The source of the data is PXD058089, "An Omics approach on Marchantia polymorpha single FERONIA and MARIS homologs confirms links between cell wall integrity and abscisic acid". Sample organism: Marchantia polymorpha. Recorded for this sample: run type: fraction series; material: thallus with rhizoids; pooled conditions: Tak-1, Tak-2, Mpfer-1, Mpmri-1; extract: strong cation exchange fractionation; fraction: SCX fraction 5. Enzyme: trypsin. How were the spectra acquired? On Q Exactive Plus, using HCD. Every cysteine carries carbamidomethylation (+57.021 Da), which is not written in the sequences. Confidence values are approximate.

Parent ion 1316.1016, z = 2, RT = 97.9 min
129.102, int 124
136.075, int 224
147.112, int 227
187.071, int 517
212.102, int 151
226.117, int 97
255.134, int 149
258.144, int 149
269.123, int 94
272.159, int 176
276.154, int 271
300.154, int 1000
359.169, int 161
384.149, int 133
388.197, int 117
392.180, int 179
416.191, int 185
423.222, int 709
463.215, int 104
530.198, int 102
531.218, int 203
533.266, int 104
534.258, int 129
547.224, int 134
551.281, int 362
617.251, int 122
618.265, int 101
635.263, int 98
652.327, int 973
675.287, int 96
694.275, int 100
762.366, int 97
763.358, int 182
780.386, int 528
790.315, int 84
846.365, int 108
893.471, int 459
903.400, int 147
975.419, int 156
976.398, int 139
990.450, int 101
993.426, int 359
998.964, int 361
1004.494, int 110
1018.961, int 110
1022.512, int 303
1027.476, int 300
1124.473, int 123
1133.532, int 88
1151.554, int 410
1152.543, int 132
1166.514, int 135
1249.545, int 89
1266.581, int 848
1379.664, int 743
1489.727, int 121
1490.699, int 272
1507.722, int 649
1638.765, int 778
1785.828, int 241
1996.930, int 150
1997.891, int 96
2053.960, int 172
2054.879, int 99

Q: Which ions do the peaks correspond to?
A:
ion	m/z
b3	300.15
y5	652.33
y10	1266.58
y13	1638.77
y11	1379.66
y3	423.22
y12	1507.72
y6	780.39
b2	187.07
y7	893.47
y9	1151.55
y4	551.28
y16^2	998.96
b9	993.43
y8	1022.51
y17^2	1027.48
y12-NH3	1490.70
y2	276.15
y14	1785.83
y1	147.11
imm. Y	136.08
internal GPNF	416.19
y6-NH3	763.36
internal LYD	392.18
a3	272.16
y17	2053.96
internal PNF	359.17
b9-H2O	975.42
internal PN	212.10
y16	1996.93
y2-H2O	258.14
b9-NH3	976.40
y19^2	1166.51
internal DGPN	384.15
y4-NH3	534.26
y1-H2O	129.10
b10	1124.47
b6-H2O	617.25
y17-NH3^2	1018.96
y8-H2O	1004.49
b8	846.37
b4	463.22
y4-H2O	533.27
y16-NH3^2	990.45
internal PNFMQ	618.27
b6	635.26
internal GPN	269.12
y10-NH3	1249.55

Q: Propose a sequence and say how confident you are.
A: DALYDGPNFMQLDEELQTQFEK
Confidence: 99%
Other contenders: none close

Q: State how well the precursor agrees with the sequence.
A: The calculated m/z comes out at 1316.0996, for an error of +1.5 ppm.

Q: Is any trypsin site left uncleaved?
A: No site was missed.

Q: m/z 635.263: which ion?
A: m/z: 635.263 | Ion: b6 | Description: the first 6 residues (DALYDG), charge 1+

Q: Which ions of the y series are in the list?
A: y1, y2, y3, y4, y5, y6, y7, y8, y9, y10, y11, y12, y13, y14, y16, y17 and y19.